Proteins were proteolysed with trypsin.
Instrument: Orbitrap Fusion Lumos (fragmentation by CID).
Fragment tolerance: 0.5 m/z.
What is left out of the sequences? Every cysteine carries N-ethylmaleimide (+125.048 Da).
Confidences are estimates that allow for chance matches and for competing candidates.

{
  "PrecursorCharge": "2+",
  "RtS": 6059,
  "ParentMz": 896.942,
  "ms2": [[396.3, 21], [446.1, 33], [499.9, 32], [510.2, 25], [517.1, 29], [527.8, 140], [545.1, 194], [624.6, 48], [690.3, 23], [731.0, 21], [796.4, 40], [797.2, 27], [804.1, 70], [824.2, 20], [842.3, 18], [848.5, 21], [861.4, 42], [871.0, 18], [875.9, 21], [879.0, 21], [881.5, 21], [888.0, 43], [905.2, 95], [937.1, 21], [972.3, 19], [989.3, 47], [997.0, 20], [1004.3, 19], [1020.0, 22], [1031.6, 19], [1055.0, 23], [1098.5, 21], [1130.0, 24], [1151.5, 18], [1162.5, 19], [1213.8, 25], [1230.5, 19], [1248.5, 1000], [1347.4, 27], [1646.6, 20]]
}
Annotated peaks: 517.1 = a5, 527.8 = b5-NH3, 545.1 = b5, 624.6 = y12^2, 804.1 = y8, 905.2 = y9, 972.3 = b9-NH3, 989.3 = b9, 1004.3 = y10, 1230.5 = y12-H2O, 1248.5 = y12, 1646.6 = b16
Candidates, best first: {"SLMNVPFVTGDADLDAK": "firm, 99%"}
Modifications: none; Share of listed intensity explained: 71%; Backbone bonds with an ion: 5 of 16; Neutral mass: 1791.869 Da